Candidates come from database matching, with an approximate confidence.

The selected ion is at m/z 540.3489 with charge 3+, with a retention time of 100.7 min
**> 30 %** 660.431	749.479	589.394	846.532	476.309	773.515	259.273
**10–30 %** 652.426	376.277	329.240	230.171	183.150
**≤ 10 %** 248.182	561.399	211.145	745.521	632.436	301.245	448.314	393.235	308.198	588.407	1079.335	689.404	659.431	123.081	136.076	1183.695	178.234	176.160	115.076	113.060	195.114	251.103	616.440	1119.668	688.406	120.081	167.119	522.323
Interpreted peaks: {"y1+ +K[TMT6plex]": 376.277, "y3+ +LY": 652.426, "y4+ +P": 749.479, "y5+ +P": 846.532, "b1+ +[TMT6plex]-V": 329.240, "b2+ +F": 476.309, "b3+ +I": 589.394, "b4+ +A": 660.431, "b5+ +L": 773.515, "a1+": 301.245, "a2+": 448.314, "a3+": 561.399, "a4+": 632.436, "a5+": 745.521, "internal PP-CO": 167.119, "internal LP-CO": 183.150, "internal PP": 195.114, "internal LP": 211.145, "internal LPP": 308.198, "immonium F": 120.081, "immonium Y": 136.076, "intact tag": 230.171}
Matches:
- [TMT6plex]-VFIALPPLYK[TMT6plex] 0.99
Mods: a TMT 6/10/11-plex tag on the N-terminus and a TMT 6/10/11-plex tag on K10; Chemical formula: C76[13C]8H133N13[15N]2O16; Calculated mass: 1618.0264 Da; Mass error: -0.9 ppm; Intensity explained: 87%; Bond coverage: 8 of 9; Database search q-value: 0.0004; From protein: DNA topoisomerase 4 subunit B (parE, Q59192); Protein's organism: Bacillus subtilis; Observed mass: 1618.025 Da; Order not fixed by the main ion series: L8-Y9

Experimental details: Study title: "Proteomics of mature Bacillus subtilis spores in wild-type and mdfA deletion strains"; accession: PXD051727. The analysed material came from Bacillus subtilis PY79. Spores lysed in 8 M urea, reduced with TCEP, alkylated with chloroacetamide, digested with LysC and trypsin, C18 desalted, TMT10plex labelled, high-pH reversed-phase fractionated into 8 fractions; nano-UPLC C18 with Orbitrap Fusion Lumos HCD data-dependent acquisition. The sample: strain: PY79; material: mature spores; extract: high pH reversed-phase peptide fraction; fraction: 8. The proteins had been digested by trypsin.